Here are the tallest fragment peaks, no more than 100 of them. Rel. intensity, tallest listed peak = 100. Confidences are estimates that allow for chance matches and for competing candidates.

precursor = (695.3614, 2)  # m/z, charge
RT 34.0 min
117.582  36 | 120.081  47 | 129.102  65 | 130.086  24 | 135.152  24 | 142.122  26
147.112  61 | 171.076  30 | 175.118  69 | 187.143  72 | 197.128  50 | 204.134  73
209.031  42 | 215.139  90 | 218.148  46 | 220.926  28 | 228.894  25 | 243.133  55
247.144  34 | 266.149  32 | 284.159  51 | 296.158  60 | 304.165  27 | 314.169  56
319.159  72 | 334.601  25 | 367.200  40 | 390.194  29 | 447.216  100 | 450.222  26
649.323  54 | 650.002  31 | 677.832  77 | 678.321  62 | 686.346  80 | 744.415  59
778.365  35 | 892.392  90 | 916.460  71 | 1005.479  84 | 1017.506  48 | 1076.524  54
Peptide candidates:
- LTSATGDGGVDVVAK | 90%
Molecular formula: C58H100N16O23 | Bonds covered: 6 of 14 | Taxon: Nitrospira moscoviensis | Neutral mass: 1388.708 Da
Marked peaks:
* 129.102 = y(1)-H2O
* 130.086 = y(1)-NH3
* 147.112 = y(1)
* 187.143 = a(2)
* 197.128 = b(2)-H2O
* 215.139 = b(2)
* 218.148 = y(2)
* 284.159 = b(3)-H2O
* 450.222 = y(10)-NH3++
* 686.346 = precursor-H2O++
* 744.415 = y(8)
* 916.460 = y(10)
* 1017.506 = y(11)
Likely interfering peptide: ELAALNEGSSATAR (2+), giving y(1) 175.118, b(2) 243.133, b(3) 314.169, y(7) 649.323, y(8) 778.365, y(11) 1076.524

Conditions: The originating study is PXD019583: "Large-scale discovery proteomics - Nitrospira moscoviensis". Taxonomy: Nitrospira moscoviensis. Sample details: run type: fraction series; strain: M-1; genome: NZ_CP011801.1; material: cells; medium: NOB mineral salts medium with nitrite; setting: membrane bioreactor, steady state; extract: soluble protein fraction, high pH reversed-phase fractionated; fraction: high pH fraction 2. Proteins were cut into peptides with trypsin. Source instrument: Q Exactive.